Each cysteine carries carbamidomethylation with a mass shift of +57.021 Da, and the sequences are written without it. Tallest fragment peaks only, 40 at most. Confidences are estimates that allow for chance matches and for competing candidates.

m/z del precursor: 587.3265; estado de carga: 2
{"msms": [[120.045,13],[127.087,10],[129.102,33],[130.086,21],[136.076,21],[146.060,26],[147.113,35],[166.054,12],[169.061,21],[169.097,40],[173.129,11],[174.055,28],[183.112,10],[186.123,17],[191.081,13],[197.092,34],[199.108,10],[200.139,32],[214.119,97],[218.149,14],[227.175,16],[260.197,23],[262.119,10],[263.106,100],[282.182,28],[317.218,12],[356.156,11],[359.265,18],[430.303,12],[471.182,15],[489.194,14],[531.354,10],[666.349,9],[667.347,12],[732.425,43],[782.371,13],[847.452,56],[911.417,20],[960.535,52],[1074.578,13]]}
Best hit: VNLDSNTAVIK
Assignment confidence: very strong, 99%
PTMs: none
Mass error: -1.4 ppm
Explained intensity: 47%
Bond coverage: 9 of 10
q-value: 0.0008
Residues whose order the peaks leave open: S5-N6
Annotated peaks:
y(1)-H2O	129.102
y(1)-NH3	130.086
y(1)	147.113
a(2)	186.123
b(2)-NH3	197.092
b(2)	214.119
y(2)	260.197
y(3)	359.265
y(4)	430.303
y(5)	531.354
y(7)	732.425
y(8)	847.452
y(9)	960.535
y(10)	1074.578

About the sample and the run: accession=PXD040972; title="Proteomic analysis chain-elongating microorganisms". The sample: organism: Clostridium kluyveri-dominated enrichment culture; material: cell pellet; medium: mineral medium. The proteins were cleaved with trypsin. The spectra come from Q Exactive, and fragmentation was by HCD.